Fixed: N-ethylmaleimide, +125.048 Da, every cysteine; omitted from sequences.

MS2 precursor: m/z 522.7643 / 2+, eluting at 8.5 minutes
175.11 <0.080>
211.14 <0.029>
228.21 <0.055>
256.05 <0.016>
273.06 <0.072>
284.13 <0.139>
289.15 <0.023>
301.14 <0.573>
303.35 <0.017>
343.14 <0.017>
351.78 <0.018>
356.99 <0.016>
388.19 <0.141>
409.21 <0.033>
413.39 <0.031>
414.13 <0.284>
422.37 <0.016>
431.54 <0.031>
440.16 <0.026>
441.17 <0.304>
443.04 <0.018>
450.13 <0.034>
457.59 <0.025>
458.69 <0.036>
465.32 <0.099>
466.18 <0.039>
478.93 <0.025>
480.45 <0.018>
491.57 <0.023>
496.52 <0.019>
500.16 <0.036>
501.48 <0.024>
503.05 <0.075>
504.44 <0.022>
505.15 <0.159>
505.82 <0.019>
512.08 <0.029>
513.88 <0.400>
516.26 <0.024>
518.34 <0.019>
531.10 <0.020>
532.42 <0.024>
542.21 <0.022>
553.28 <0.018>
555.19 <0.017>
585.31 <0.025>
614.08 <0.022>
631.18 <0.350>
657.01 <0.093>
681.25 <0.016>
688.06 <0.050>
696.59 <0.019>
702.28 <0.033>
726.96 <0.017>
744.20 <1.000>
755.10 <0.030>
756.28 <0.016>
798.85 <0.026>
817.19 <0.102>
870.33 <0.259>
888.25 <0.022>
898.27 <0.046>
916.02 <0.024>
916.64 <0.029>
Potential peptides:
1) YHIQDVNR (prob. 0.99)
PTMs: none
Matched intensity: 71%
Bonds covered: 7 of 7
Residues whose order the peaks leave open: none
Peak labels: 175.11 -> y1, 289.15 -> y2, 388.19 -> y3, 503.05 -> y4, 631.18 -> y5, 744.20 -> y6, 441.17 -> y7 2+, 301.14 -> b2, 414.13 -> b3, 542.21 -> b4, 657.01 -> b5, 870.33 -> b7, 284.13 -> b2-NH3, 273.06 -> a2, 513.88 -> precursor-H2O 2+

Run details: Cleaved with trypsin. Recorded with CID fragmentation (instrument: Orbitrap Fusion Lumos). Fragment masses are of low resolution, good to about 0.5 m/z.